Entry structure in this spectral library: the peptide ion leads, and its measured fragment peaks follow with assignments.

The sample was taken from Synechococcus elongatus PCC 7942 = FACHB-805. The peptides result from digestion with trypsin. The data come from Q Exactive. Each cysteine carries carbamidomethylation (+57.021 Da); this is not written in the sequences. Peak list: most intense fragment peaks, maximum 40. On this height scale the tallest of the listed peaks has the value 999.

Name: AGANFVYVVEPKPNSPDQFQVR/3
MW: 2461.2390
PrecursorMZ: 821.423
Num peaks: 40
120.081 373 imm. F
129.066 250 b2
129.102 817
136.076 333 imm. Y
155.081 132
175.119 146 y1
186.087 144 AN internal
187.108 285
200.103 144 b3
212.103 93 PN internal
226.155 908 PK internal
229.118 107 VE internal
234.123 139 NF-CO internal
235.144 328 VY-CO internal
243.109 130 GAN internal
262.118 141 NF internal
263.139 500 VY internal
269.124 128
302.150 103
314.146 172 b4
334.176 97
361.187 115 NFV internal
362.207 212 VYV internal
368.192 95
416.192 307
444.187 151 b5-NH3
461.214 180 b5
515.261 242
594.293 262 y10(2+)
658.341 103 y11(2+)
677.372 308 y5
706.867 334 y12(2+)
762.380 102 y13-H2O(2+)
889.452 214 y7
951.988 212 y16(2+)
952.489 295 y16(2+) isotope
976.483 116 y8
1001.519 95 y17(2+)
1187.579 999 y10
1412.726 420 y12
ID confidence: almost certain, 99%

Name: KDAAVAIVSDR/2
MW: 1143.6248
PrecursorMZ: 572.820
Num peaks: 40
101.071 262
101.108 137 a1
110.072 144
120.081 180
129.102 999
147.076 155
155.118 165
157.133 105 AI-CO internal
158.092 100 y1-NH3
159.113 92
175.119 868 y1
185.128 188 AI internal
187.071 87 DA internal
201.087 128
203.102 515
209.092 121
226.118 283 b2-H2O
227.102 186 b2-NH3
233.165 100
242.150 151 AAV internal
244.129 361 b2
258.108 533 DAA internal
297.155 98 b3-H2O
298.140 104 b3-NH3
313.187 302 AAVA internal
315.166 219 b3
343.197 171
358.208 96 a4
360.151 126 y3-NH3
377.177 125 y3
386.203 132 b4
457.276 125 a5
476.246 220 y4
485.271 102 b5
589.330 306 y5
660.367 890 y6
759.435 538 y7
830.472 367 y8
901.509 612 y9
1016.535 690 y10
ID confidence: almost certain, 99%

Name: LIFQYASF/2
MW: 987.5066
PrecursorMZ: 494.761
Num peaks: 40
101.071 43 imm. Q
103.055 48
120.081 999 imm. F
131.049 18
136.076 193 imm. Y
149.060 18
159.076 32 AS internal
165.102 102
166.086 579 y1
189.102 20
199.180 258 a2
207.113 131
227.175 134 b2
233.165 25 IF-CO internal
235.108 128 y2-H2O
247.108 19
253.118 201 y2
259.108 38
261.159 16 IF internal
264.134 27 QY-CO internal
276.134 294 FQ internal
277.154 14
292.129 34 QY internal
304.129 18 YAS-H2O internal
306.145 23 y3-H2O
322.139 27 YAS internal
344.197 13
345.156 15
346.140 16
348.191 26
363.166 32 QYA internal
374.244 20 b3
389.218 49 IFQ internal
391.270 24
394.176 15
417.212 12
439.197 63 FQY internal
469.207 13 y4-H2O
502.302 27 b4
510.233 12 FQYA internal
ID confidence: almost certain, 98%